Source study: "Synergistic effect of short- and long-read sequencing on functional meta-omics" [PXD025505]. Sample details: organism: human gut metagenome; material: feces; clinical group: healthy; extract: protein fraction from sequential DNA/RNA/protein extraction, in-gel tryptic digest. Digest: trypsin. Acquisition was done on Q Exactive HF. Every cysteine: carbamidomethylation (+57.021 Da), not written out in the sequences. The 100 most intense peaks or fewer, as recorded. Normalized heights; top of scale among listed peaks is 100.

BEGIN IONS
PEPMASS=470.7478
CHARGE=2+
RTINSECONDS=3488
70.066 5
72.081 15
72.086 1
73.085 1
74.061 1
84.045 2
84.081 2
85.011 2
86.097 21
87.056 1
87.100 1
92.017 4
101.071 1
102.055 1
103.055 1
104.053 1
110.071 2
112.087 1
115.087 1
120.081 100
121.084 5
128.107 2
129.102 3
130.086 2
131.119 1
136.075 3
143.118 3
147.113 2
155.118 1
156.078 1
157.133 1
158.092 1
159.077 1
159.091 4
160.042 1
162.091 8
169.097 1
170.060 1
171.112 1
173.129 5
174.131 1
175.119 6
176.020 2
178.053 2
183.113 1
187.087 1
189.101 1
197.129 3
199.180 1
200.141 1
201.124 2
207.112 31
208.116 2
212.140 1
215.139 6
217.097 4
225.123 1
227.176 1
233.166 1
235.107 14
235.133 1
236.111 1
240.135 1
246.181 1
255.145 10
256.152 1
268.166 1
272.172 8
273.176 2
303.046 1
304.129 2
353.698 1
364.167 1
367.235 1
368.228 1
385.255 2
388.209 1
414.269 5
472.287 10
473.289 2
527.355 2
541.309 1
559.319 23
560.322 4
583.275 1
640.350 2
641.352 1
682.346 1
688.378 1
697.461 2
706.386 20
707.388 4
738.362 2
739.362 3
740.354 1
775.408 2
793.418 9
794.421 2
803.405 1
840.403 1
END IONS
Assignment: FSFSSLPR (99%)
PTMs: none; Elemental formula: C44H65N11O12; Calculated monoisotopic mass: 939.4814 Da; Precursor error: -0.4 ppm; Intensity explained: 70%; Cleavages seen: 6 of 7; Precursor neutral mass: 939.481 Da; Residues whose order the peaks leave open: none
Peaks accounted for:
70.066 Imm-P
86.097 Imm-L/I
87.100 Imm-L/I iso1
112.087 Imm-R-NH3
120.081 Imm-F
121.084 Imm-F iso1
158.092 y1-NH3+
173.129 int(SL-CO)
174.131 int(SL-CO) iso1
175.119 y1+
183.113 int(SL-H2O)
201.124 int(SL)
207.112 a2+
208.116 a2+ iso1
217.097 b2-H2O+
235.107 b2+
236.111 b2+ iso1
255.145 y2-NH3+
272.172 y2+
273.176 y2+ iso1
353.698 y6++
364.167 b3-H2O+
368.228 y3-NH3+
385.255 y3+
388.209 y7-H2O++
541.309 y5-H2O+
559.319 y5+
560.322 y5+ iso1
688.378 y6-H2O+
706.386 y6+
707.388 y6+ iso1
775.408 y7-H2O+
793.418 y7+
794.421 y7+ iso1